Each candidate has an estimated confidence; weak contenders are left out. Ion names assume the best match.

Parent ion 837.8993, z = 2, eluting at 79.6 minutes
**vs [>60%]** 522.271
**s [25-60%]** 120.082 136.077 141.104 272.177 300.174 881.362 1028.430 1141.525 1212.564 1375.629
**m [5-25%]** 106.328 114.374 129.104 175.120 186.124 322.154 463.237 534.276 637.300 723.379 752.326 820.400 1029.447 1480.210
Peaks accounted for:
175.120,y1+ +R
522.271,y4+ +PYS
637.300,y5+ +D
752.326,y6+ +D
881.362,y7+ +E
1028.430,y8+ +F
1141.525,y9+ +L
1212.564,y10+ +A
1375.629,y11+ +Y
300.174,b2+ +IW
463.237,b3+ +Y
534.276,b4+ +A
272.177,a2+
120.082,immonium F
136.077,immonium Y
Interpretation: IWYALFEDDPYSR
Match probability: 99%
PTMs: none | Calculated mass: 1673.7726 Da | Precursor mass error: +6.8 ppm | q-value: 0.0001 | From protein: Mitochondrial intermediate peptidase (OCT1, P35999) | Location: 711-723 | Precursor neutral mass: 1673.784 Da | Residues the ladder does not order: I1-W2, P10-S12

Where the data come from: Sample from Saccharomyces cerevisiae. Conditions of this sample: material: mitochondria; genotype: wild type; method: Orbitrap Exploris 480, DDA positive mode. The peptides come from proteins digested with trypsin. Fragmentation was carried out by HCD.